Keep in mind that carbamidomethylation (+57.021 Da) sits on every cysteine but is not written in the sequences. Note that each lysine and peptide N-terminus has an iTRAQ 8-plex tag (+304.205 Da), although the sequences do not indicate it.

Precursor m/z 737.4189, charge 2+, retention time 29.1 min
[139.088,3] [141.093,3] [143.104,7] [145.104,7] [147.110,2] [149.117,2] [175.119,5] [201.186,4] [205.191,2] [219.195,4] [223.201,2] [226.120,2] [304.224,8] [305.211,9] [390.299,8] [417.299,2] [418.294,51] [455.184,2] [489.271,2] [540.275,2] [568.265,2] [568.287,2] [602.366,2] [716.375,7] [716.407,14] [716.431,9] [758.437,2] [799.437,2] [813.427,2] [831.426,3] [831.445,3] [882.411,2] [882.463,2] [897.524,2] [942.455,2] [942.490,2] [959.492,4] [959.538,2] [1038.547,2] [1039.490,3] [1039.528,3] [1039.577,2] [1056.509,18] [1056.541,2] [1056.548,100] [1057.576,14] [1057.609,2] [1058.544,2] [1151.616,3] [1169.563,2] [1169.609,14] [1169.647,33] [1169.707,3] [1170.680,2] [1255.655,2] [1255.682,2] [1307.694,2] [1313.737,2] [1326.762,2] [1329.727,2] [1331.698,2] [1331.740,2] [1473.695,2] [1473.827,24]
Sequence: LPQDNLSNLR
ID confidence: firm
Chemical formula: C56[13C]7H108N19[15N]O20
Monoisotopic mass: 1472.8254 Da
Precursor mass error: -1.5 ppm
Bond coverage: 7 of 9
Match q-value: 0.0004
Taxon: Felis catus
Measured neutral mass: 1472.823 Da
Labelled peaks:
* 175.119 = y1
* 305.211 = whole tag
* 390.299 = a1
* 418.294 = b1
* 489.271 = y4
* 602.366 = y5
* 716.407 = y6
* 758.437 = b4
* 813.427 = y7-H2O
* 831.426 = y7
* 942.455 = y8-NH3
* 959.492 = y8
* 1038.547 = y9-H2O
* 1039.528 = y9-NH3
* 1056.541 = y9
* 1169.609 = b8-NH3
* 1473.827 = prec

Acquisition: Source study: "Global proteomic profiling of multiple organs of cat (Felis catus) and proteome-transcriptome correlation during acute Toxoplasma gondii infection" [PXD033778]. The sample analysed here came from Felis catus. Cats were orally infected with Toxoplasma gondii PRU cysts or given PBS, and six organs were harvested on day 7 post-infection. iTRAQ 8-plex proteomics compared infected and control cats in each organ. Cleavage enzyme: trypsin. The spectra were recorded on TripleTOF 5600.